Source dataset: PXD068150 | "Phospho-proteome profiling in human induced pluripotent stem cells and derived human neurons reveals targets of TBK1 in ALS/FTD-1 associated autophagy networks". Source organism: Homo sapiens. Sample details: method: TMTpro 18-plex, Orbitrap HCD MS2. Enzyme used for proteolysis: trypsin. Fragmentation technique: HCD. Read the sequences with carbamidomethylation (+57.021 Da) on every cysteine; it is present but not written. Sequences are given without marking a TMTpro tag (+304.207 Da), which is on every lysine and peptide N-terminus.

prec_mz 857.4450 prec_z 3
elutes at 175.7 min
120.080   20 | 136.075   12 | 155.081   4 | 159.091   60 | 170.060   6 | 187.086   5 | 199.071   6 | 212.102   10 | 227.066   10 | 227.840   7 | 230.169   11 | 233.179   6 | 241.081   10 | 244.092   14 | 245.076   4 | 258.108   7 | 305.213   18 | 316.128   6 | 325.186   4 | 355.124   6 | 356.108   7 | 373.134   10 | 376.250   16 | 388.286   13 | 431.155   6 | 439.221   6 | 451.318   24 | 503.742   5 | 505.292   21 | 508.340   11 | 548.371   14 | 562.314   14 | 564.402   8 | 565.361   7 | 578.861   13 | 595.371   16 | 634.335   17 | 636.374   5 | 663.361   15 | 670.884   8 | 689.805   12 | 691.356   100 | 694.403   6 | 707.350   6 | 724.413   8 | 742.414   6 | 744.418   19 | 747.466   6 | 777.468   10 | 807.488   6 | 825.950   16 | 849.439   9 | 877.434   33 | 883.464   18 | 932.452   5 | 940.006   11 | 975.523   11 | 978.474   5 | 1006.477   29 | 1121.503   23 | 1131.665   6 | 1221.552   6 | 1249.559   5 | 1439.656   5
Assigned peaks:
451.32 y(1)
565.36 y(2)
694.40 y(3)
807.49 y(4)
1131.67 y(7)
707.35 b(4)
978.47 b(7)
1221.55 b(10)
1439.66 b(12)
120.08 F immonium
305.21 cleaved tag
Possible peptides: {"DATN[Deamidated]VGDEGGFAPNILENK": "85%"}
Molecular formula: C99[13C]14H178N24[15N]4O39
Error: -1.0 ppm
Backbone bonds with an ion: 8 of 18
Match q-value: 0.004
Organism: Homo sapiens
Neutral mass: 2569.313 Da